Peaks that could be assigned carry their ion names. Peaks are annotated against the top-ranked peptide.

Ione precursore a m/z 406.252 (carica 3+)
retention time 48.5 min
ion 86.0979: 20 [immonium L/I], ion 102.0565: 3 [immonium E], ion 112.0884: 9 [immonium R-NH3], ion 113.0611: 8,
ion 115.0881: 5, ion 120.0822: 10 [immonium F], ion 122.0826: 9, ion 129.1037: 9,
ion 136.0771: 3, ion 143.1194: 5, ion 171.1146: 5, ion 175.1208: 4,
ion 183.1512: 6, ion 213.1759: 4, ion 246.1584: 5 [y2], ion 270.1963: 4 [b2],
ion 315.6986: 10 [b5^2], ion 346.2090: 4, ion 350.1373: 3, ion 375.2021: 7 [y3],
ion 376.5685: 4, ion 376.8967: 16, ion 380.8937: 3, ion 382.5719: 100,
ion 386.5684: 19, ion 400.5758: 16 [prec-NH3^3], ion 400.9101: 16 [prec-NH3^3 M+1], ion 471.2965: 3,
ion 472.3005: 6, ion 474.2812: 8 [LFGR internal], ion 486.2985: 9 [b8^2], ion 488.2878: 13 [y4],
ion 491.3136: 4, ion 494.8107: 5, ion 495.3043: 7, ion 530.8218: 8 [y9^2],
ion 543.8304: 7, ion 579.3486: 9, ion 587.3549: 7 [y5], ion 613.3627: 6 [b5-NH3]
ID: RLFGRVLERA (almost certain)
Modifications: none
Elemental formula: C54H93N19O13
Calculated monoisotopic mass: 1215.7200 Da
Cleavages seen: 6 of 9
Protein match: Endoplasmic reticulum protein SC65 (P3H4, Q92791)
Protein's organism: Homo sapiens
Measured neutral mass: 1215.734 Da
Order not shown by the fragments: F3-R5, R9-A10

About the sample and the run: Origin (species): Homo sapiens. The sample: strain: HAP1; material: cultured cells; extract: HLA class I immunopeptides (W6/32 immunoprecipitation). Data were acquired on peptides that had not been treated with a protease. For these measurements the instrument was Q Exactive HF and fragmentation was done by HCD.